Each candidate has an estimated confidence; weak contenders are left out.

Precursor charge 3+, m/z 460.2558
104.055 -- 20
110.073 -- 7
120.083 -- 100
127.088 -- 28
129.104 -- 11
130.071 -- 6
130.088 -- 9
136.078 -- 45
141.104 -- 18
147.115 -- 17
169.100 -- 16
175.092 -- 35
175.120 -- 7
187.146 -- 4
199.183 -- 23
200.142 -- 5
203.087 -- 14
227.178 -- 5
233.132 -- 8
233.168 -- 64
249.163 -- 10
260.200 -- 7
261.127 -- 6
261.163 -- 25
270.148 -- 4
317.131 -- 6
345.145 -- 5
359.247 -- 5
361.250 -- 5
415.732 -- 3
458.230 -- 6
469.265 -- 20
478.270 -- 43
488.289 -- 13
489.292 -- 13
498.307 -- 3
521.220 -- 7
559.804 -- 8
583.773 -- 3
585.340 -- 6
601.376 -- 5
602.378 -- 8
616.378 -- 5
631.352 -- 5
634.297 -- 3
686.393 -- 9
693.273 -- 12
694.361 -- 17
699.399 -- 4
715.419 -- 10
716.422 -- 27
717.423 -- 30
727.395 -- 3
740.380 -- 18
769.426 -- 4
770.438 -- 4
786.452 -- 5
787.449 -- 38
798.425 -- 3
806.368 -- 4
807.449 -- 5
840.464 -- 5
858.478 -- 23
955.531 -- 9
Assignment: FLYPATTSHTLK (secure)
Modifications: none | Elemental formula: C65H99N15O18 | Explained intensity: 57% | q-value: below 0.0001
Interpreted peaks: 110.07 is imm. H, 120.08 is imm. F, 129.10 is y1-H2O, 130.09 is y1-NH3, 136.08 is imm. Y, 141.10 is int PA-CO, 147.12 is y1, 169.10 is int PA, 233.13 is int YP-CO, 233.17 is a2, 260.20 is y2, 261.13 is int YP, 261.16 is b2, 270.15 is int PAT, 361.25 is y3, 458.23 is int PATTS, 469.27 is y9-H2O++, 478.27 is y9++, 498.31 is y4, 559.80 is y10++, 585.34 is y5, 686.39 is y6, 769.43 is y7-H2O, 787.45 is y7, 840.46 is y8-H2O, 858.48 is y8, 955.53 is y9

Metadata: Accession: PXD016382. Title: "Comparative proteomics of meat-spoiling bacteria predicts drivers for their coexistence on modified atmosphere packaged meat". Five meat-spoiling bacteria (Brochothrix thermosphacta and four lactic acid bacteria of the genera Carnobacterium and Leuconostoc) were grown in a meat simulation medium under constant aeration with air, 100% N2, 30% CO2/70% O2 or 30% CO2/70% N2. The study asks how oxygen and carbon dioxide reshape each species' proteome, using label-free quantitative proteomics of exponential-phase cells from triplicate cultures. Conditions of this sample: material: bacterial cells; medium: meat simulation medium; time: exponential growth phase. Proteolysis: trypsin. How were the spectra acquired? On Q Exactive HF-X, using HCD.